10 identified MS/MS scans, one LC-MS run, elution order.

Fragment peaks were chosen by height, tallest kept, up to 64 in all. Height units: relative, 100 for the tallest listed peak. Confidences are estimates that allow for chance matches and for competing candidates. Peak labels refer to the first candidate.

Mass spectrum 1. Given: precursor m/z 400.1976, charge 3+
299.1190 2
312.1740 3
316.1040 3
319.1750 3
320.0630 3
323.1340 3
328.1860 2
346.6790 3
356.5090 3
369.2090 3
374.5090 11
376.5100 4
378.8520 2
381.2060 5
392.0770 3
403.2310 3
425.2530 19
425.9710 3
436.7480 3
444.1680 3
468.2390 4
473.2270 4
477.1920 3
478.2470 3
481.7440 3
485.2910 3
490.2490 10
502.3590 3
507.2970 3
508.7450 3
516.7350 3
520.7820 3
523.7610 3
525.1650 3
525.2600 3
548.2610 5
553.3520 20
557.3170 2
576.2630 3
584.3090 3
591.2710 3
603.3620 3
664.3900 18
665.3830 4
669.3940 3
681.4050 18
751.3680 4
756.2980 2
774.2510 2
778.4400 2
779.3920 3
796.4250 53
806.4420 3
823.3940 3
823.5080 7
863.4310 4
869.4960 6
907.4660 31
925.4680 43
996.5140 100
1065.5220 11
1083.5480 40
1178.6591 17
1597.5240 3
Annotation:
- 312.1740: y2
- 316.1040: internal AED
- 425.2530: y3
- 444.1680: internal AEDQ
- 490.2490: y8-NH3²⁺
- 507.2970: internal QKIH
- 553.3520: y4
- 664.3900: y5-NH3
- 665.3830: y5-NH3 iso1
- 681.4050: y5
- 756.2980: b7-H2O
- 778.4400: y6-H2O
- 779.3920: y6-NH3
- 796.4250: y6
- 907.4660: y7-H2O
- 925.4680: y7
- 996.5140: y8
- 1065.5220: y9-H2O
- 1083.5480: y9
Peptide: DSAEDQKIHR
Estimated confidence: confident

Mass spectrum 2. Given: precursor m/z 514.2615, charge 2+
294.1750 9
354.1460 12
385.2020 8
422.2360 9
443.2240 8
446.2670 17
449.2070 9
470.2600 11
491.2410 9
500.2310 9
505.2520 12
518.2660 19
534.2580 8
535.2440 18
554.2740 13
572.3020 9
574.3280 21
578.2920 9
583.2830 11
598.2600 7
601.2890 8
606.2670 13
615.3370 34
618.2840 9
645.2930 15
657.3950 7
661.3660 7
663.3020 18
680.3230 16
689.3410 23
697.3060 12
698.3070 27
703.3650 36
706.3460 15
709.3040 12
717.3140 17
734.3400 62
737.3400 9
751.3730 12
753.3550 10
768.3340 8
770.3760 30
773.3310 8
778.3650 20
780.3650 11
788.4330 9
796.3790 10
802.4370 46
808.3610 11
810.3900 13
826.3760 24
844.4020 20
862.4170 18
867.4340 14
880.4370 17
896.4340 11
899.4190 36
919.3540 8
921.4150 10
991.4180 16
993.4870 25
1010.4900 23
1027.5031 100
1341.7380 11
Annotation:
- 294.1750: y2
- 422.2360: y4
- 505.2520: parent-H2O²⁺
- 535.2440: b4
- 645.2930: b6-H2O
- 663.3020: b6
- 706.3460: a7
- 717.3140: b7-NH3
- 734.3400: b7
- 753.3550: y7-NH3
- 770.3760: y7
- 899.4190: y8
- 1027.5031: parent
Peptide: KENYAGAKF
Estimated confidence: confident

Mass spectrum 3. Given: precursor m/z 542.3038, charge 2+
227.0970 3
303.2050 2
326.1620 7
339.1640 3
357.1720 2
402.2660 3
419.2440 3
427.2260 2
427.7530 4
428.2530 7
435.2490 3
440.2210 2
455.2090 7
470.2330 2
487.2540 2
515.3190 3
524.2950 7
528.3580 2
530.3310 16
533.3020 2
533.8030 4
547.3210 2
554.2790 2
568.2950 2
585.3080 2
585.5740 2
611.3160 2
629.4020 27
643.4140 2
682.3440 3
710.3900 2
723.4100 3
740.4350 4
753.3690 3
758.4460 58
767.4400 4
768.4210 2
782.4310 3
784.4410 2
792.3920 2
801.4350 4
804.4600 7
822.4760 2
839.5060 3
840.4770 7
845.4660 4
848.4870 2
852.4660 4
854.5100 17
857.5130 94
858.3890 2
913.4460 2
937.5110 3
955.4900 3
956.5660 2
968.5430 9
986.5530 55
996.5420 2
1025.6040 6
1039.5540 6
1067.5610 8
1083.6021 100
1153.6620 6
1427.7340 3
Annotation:
- 227.0970: b2
- 303.2050: y2
- 326.1620: b3
- 339.1640: internal EVQ-H2O
- 357.1720: internal EVQ
- 402.2660: y3
- 455.2090: b4
- 530.3310: y4
- 533.3020: parent-H2O²⁺
- 533.8030: parent-NH3²⁺
- 554.2790: b5
- 629.4020: y5
- 682.3440: b6
- 740.4350: y6-H2O
- 758.4460: y6
- 839.5060: y7-H2O
- 840.4770: y7-NH3
- 857.5130: y7
- 968.5430: y8-H2O
- 986.5530: y8
- 1083.6021: parent
Peptide: PEVEVQVKR
Estimated confidence: confident

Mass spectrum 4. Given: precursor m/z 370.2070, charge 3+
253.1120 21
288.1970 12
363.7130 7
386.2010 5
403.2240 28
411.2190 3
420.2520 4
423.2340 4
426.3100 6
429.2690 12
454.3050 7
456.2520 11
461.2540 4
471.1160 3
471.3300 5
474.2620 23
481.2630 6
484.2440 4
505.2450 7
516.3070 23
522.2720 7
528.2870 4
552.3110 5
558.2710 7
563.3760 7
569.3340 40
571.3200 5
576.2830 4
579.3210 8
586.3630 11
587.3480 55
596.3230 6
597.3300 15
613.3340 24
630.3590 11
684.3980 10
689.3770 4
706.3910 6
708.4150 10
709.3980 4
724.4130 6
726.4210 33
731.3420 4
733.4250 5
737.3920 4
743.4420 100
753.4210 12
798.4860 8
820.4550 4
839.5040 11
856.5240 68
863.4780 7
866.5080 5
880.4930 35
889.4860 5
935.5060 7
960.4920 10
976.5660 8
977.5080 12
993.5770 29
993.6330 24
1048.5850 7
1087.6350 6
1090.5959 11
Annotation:
- 288.1970: y2
- 363.7130: y6-NH3²⁺
- 386.2010: y3-NH3
- 403.2240: y3
- 420.2520: y7-NH3²⁺
- 454.3050: internal IRAL
- 456.2520: internal RALD
- 505.2450: b4-NH3
- 516.3070: y4
- 522.2720: b4
- 569.3340: y5-H2O
- 576.2830: b5-NH3
- 587.3480: y5
- 706.3910: b6
- 726.4210: y6-NH3
- 743.4420: y6
- 839.5040: y7-NH3
- 856.5240: y7
- 960.4920: b8-NH3
- 976.5660: y8-NH3
- 977.5080: b8
- 993.5770: y8
Peptide: DHIRALDRL
Estimated confidence: confident

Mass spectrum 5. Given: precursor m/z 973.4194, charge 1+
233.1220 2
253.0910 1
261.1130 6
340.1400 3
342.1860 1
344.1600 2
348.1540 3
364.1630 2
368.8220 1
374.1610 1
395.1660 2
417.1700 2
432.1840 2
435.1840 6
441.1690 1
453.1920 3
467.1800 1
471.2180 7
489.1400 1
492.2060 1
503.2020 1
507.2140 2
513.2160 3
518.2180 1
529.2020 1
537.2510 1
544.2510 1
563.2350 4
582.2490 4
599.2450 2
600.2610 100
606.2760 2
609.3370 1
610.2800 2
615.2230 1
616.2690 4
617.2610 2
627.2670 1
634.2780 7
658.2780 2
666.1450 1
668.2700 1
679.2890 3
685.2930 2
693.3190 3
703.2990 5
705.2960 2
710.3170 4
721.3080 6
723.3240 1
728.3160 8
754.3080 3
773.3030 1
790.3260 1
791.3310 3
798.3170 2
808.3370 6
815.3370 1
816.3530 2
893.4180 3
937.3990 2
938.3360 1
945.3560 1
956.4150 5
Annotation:
- 340.1400: y3
- 348.1540: internal PYS
- 374.1610: b4
- 435.1840: internal PYSS
- 453.1920: b5-H2O
- 471.2180: b5
- 503.2020: y4
- 582.2490: y5-H2O
- 600.2610: y5
- 606.2760: a6
- 616.2690: b6-H2O
- 617.2610: b6-NH3
- 634.2780: b6
- 693.3190: a7
- 703.2990: b7-H2O
- 710.3170: y6-H2O
- 721.3080: b7
- 728.3160: y6
- 790.3260: b8-H2O
- 791.3310: b8-NH3
- 798.3170: y7-NH3
- 808.3370: b8
- 815.3370: y7
Peptide: SASQPYSSF
Estimated confidence: confident

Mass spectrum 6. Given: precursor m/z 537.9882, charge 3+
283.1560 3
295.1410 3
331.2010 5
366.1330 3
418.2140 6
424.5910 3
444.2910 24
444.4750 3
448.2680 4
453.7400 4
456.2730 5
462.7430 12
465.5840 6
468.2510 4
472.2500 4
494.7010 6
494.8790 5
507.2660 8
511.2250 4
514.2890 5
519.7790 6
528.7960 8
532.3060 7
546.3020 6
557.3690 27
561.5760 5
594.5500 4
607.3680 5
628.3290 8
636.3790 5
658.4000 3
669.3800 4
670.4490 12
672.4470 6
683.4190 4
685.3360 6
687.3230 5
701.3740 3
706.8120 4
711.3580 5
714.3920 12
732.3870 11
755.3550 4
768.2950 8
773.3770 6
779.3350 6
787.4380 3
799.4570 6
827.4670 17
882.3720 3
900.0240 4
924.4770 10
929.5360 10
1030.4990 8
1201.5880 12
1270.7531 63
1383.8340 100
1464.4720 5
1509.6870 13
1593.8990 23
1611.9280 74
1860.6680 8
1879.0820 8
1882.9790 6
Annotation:
- 331.2010: y3
- 444.2910: y4
- 456.2730: y9-H2O²⁺
- 462.7430: b9-H2O²⁺
- 519.7790: b10-NH3²⁺
- 532.3060: parent-NH3³⁺
- 557.3690: y5
- 607.3680: y11²⁺
- 670.4490: y6
- 683.4190: b6
- 827.4670: b8
- 924.4770: b9-H2O
- 929.5360: y9
- 1270.7531: y12
- 1383.8340: y13
- 1611.9280: parent
Peptide: EVIGKRGSDIIIVGR
Estimated confidence: confident

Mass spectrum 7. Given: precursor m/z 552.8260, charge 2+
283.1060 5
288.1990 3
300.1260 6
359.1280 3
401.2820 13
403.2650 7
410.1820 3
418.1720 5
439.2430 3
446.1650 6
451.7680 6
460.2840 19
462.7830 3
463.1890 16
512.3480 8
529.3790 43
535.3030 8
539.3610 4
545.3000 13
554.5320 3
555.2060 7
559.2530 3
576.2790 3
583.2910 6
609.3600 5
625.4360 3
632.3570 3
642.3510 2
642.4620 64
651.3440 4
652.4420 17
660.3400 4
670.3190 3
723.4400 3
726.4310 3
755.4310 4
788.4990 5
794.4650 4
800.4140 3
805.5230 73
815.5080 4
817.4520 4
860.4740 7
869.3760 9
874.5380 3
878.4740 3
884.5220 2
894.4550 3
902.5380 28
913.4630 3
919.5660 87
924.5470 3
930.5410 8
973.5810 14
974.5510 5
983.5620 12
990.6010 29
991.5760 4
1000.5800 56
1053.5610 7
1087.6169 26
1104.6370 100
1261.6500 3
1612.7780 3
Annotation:
- 283.1060: b3-NH3
- 288.1990: y2
- 300.1260: b3
- 401.2820: y3
- 403.2650: y6²⁺
- 446.1650: b4-NH3
- 451.7680: y7-NH3²⁺
- 460.2840: y7²⁺
- 463.1890: b4
- 512.3480: y4-NH3
- 529.3790: y4
- 559.2530: b5-NH3
- 576.2790: b5
- 625.4360: y5-NH3
- 642.4620: y5
- 788.4990: y6-NH3
- 800.4140: b7-NH3
- 805.5230: y6
- 817.4520: b7
- 902.5380: y7-NH3
- 919.5660: y7
- 930.5410: b8
- 973.5810: y8-NH3
- 990.6010: y8
- 1104.6370: parent
Peptide: NANYIKILR
Estimated confidence: confident

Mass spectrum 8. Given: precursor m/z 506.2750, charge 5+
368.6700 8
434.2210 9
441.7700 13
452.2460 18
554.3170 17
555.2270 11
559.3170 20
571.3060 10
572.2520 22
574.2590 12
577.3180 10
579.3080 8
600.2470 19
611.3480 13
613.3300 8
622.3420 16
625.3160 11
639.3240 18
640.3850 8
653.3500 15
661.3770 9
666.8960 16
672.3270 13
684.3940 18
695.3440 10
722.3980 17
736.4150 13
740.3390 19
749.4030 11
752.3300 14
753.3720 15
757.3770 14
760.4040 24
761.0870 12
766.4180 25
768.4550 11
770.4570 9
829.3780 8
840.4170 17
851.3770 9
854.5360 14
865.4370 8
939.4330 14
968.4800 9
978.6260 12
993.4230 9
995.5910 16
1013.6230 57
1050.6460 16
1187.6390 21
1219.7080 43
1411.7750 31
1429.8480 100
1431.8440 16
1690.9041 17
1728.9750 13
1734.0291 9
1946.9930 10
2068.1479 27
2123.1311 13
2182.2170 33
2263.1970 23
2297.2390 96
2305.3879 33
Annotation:
- 452.2460: y4
- 572.2520: internal DNWR
- 666.8960: y11²⁺
- 766.4180: y19³⁺
- 770.4570: y13-H2O²⁺
- 1219.7080: y10
- 1429.8480: y12
- 2182.2170: y18
- 2297.2390: y19
Peptide: MVDNWRPAQPLKNRQIKASFK
Estimated confidence: probable

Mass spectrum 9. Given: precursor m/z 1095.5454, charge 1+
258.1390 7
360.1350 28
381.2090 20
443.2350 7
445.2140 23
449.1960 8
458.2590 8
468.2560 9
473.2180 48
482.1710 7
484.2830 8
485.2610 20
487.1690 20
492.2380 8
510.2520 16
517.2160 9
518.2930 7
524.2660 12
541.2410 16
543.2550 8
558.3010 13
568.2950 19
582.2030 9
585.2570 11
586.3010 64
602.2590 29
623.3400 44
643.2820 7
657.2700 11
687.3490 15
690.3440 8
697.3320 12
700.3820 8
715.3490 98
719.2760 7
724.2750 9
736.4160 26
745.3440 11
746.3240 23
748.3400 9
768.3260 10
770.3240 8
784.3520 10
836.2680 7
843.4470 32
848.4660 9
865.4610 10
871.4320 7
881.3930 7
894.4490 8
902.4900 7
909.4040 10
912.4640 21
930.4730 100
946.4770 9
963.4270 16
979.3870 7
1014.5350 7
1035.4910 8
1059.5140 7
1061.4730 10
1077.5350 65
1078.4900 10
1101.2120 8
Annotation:
- 258.1390: internal EK
- 360.1350: b3
- 381.2090: y3
- 458.2590: internal LEKS
- 473.2180: b4
- 485.2610: internal EEIL
- 492.2380: y4-H2O
- 510.2520: y4
- 558.3010: a5
- 568.2950: b5-H2O
- 586.3010: b5
- 623.3400: y5
- 687.3490: a6
- 697.3320: b6-H2O
- 715.3490: b6
- 736.4160: y6
- 843.4470: b7
- 865.4610: y7
- 912.4640: b8-H2O
- 930.4730: b8
- 1077.5350: parent-H2O
- 1078.4900: parent-NH3
Peptide: TEEILEKSF
Estimated confidence: confident

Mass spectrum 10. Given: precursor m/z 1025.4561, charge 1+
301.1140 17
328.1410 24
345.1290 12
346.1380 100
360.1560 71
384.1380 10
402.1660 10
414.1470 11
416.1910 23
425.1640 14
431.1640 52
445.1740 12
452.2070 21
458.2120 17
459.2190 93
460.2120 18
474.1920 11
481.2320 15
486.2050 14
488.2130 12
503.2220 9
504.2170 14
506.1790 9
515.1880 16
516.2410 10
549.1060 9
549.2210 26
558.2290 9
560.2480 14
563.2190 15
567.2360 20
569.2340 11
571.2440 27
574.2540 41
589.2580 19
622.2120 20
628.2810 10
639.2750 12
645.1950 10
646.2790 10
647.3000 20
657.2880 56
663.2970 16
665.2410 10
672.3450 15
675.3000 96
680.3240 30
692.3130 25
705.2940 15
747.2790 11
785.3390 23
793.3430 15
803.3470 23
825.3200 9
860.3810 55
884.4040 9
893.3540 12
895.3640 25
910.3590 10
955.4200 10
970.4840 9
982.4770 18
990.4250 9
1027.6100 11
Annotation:
- 346.1380: b3
- 360.1560: internal MID
- 452.2070: y4
- 459.2190: b4
- 549.2210: y5-H2O
- 567.2360: y5
- 574.2540: b5
- 647.3000: a6
- 657.2880: b6-H2O
- 663.2970: y6-NH3
- 675.3000: b6
- 680.3240: y6
- 785.3390: b7-H2O
- 793.3430: y7-H2O
- 803.3470: b7
- 860.3810: b8
Peptide: DVMIDTQGF
Estimated confidence: confident

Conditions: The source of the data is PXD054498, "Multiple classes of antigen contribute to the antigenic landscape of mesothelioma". The biological material was derived from Homo sapiens. Sample conditions: material: pleural effusion cells; clinical group: epithelioid malignant pleural mesothelioma; extract: HLA class I peptides (W6/32 immunoprecipitation). Which protease was used? None; the peptides were measured undigested. Recorded on Bruker Daltonics timsTOF series.